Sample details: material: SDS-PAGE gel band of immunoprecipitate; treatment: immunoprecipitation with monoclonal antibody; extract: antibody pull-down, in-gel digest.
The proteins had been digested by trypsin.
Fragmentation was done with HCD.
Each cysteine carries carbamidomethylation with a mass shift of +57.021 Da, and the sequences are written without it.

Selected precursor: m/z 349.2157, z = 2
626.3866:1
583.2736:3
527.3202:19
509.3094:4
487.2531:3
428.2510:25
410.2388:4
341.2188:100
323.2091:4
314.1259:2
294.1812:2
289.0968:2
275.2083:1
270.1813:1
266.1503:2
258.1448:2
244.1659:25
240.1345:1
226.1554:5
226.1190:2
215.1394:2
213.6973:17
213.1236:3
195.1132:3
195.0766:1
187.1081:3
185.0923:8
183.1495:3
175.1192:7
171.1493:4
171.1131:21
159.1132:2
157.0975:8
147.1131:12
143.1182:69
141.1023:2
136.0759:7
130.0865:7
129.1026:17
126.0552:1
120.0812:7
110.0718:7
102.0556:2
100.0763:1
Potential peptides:
#1 AVVSPPK	0.99
Modifications: none
Molecular formula: C32H56N8O9
Precursor error: -0.3 ppm
Ion assignments:
626.3866:1 y6
583.2736:3 ?
527.3202:19 y5
509.3094:4 y5-H2O
487.2531:3 ?
428.2510:25 y4
410.2388:4 y4-H2O
341.2188:100 y3
323.2091:4 y3-H2O
314.1259:2 ?
294.1812:2 ?
289.0968:2 ?
275.2083:1 ?
270.1813:1 b3
266.1503:2 ?
258.1448:2 ?
244.1659:25 y2
240.1345:1 ?
226.1554:5 y2-H2O
226.1190:2 ?
215.1394:2 ?
213.6973:17 ?
213.1236:3 ?
195.1132:3 int PP
195.0766:1 ?
187.1081:3 int VS
185.0923:8 int SP
183.1495:3 ?
175.1192:7 ?
171.1493:4 ?
171.1131:21 b2
159.1132:2 int VS-CO
157.0975:8 int SP-CO
147.1131:12 y1
143.1182:69 a2
141.1023:2 ?
136.0759:7 ?
130.0865:7 y1-NH3
129.1026:17 y1-H2O
126.0552:1 ?
120.0812:7 ?
110.0718:7 ?
102.0556:2 ?
100.0763:1 ?